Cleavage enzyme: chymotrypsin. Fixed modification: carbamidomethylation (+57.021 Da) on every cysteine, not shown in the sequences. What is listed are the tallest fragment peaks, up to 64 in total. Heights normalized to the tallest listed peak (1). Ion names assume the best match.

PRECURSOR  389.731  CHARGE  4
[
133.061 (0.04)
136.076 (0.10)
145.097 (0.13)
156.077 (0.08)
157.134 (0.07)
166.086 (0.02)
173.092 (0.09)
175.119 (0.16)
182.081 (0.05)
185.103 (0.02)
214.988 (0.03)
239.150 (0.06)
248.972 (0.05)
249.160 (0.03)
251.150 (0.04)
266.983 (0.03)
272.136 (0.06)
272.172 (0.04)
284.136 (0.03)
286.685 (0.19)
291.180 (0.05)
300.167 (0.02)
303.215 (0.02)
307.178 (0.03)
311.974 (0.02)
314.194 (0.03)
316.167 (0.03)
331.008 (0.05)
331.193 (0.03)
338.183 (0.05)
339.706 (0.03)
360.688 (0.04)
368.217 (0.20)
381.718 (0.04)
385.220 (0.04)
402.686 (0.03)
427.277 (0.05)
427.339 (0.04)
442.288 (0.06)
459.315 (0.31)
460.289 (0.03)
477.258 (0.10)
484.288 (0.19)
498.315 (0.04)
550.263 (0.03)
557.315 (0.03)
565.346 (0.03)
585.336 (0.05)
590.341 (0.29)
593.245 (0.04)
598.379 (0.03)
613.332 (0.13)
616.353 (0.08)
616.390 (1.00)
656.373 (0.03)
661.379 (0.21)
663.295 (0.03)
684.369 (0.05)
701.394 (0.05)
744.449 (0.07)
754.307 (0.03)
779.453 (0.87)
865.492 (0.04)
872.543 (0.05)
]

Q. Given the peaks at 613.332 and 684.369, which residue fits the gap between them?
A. A difference of 71.037 is observed; it matches alanine (A), residue mass 71.037.

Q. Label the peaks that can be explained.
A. 175.119 y1 +R; 459.315 y3 +KR; 744.449 y6 +AVD; 872.543 y7 +K; 484.288 b4; 613.332 b5 +E; 684.369 b6 +A; 314.194 y2-NH3; 442.288 y3-NH3; 557.315 y4-NH3; 239.150 b2-NH3; 865.492 b8-H2O; 585.336 a5; 656.373 a6; 385.220 internal RID

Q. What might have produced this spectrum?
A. VRIDEAKAVDKRR
ID confidence: 0.99
Competing matches: none close

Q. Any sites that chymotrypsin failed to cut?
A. The peptide contains none.